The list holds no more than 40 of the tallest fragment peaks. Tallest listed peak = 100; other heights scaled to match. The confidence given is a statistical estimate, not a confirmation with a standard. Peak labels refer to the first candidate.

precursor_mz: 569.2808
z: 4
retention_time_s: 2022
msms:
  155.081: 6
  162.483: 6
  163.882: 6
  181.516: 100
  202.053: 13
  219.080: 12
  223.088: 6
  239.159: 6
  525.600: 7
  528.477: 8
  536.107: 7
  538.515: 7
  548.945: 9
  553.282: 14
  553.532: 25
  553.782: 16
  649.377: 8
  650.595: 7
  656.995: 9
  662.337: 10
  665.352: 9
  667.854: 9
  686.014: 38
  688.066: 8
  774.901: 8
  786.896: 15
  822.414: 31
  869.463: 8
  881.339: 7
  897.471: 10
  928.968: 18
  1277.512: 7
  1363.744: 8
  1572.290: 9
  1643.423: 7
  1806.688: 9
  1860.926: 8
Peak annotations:
155.081	b2-CH4SO
219.080	b2
553.282	precursor-CH4SO^4+
553.532	precursor-CH4SO^4+ isotope
553.782	precursor-CH4SO^4+ 2nd isotope
649.377	y5
662.337	y17^3+
686.014	y18^3+
786.896	y13^2+
822.414	y14^2+
869.463	y7
928.968	y16^2+
Candidate: AM(ox)AQNVAAEKVEM(ox)YGQAFKR, 90%
Modifications: oxidation on M2 and oxidation on M13 | Error: +0.4 ppm | Backbone bonds with an ion: 7 of 19 | Protein match: Outer dynein arm protein 1 (ODA1, A8JF70) | Protein positions: 286-305 | Protein's organism: Chlamydomonas reinhardtii | Observed mass: 2273.094 Da | Residues the ladder does not order: A1-M2, N5-V6, A8-M13, Y14-G15, Q16-R20

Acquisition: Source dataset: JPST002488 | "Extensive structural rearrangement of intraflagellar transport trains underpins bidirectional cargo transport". The material is from Chlamydomonas reinhardtii. Deciliated cilia cross-linked in situ with 1 mM DSSO, acetone precipitated, reduced, alkylated, digested with trypsin/LysC, C18 desalted, fractionated by Superdex 30 size exclusion chromatography; Orbitrap Eclipse LC-MS with FAIMS at several compensation voltages. Experimental condition: strain: CC-4422 (dhc1b-3, mt+); genotype: dhc1b-3 temperature-sensitive dynein-2 heavy chain mutant; material: cilia; treatment: 34 °C for 10 hours, in situ DSSO cross-linking; medium: Tris-acetate-phosphate (TAP); extract: DSSO cross-linked peptides, size exclusion chromatography fraction; fraction: SEC C4. Proteins were digested with trypsin. Analysis was carried out on Orbitrap Eclipse.